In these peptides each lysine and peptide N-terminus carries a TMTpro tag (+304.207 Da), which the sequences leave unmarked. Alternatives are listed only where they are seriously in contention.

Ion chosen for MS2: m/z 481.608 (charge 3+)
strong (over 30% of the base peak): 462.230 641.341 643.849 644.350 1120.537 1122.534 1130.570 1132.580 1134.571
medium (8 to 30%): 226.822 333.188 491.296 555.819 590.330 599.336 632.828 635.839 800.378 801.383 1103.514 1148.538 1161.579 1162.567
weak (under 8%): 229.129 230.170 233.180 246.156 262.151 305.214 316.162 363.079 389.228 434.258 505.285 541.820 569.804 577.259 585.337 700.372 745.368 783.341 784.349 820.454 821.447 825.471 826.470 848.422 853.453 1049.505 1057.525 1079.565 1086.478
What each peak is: 229.129 [y2-NH3] | 246.156 [y2] | 305.214 [whole tag] | 316.162 [y3-NH3] | 333.188 [y3] | 434.258 [b1] | 462.230 [y4] | 491.296 [b3++] | 505.285 [y6++] | 555.819 [b4++] | 577.259 [y5] | 590.330 [b5-H2O++] | 599.336 [b5++]
Assignment: EKDESAR
Est. probability: 99%
Other candidates: -
PTMs: only the fixed ones
Molecular formula: C48[13C]14H105N13[15N]4O21
Monoisotopic mass: 1441.8022 Da
Explained intensity: 20%
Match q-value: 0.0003
Protein match: Chaperone protein ClpB (clpB, Q6MIV0)
Residues: 428-434
Residues the ladder does not order: A6-R7

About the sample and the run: Sample source (organism): Bdellovibrio bacteriovorus HD100. Experimental condition: strain: HD100 and K-12 MG1655; material: cell pellet; genotype: wild type; medium: Ca/HEPES buffer. The digest was prepared with trypsin. Note that the instrument was Orbitrap Fusion Lumos.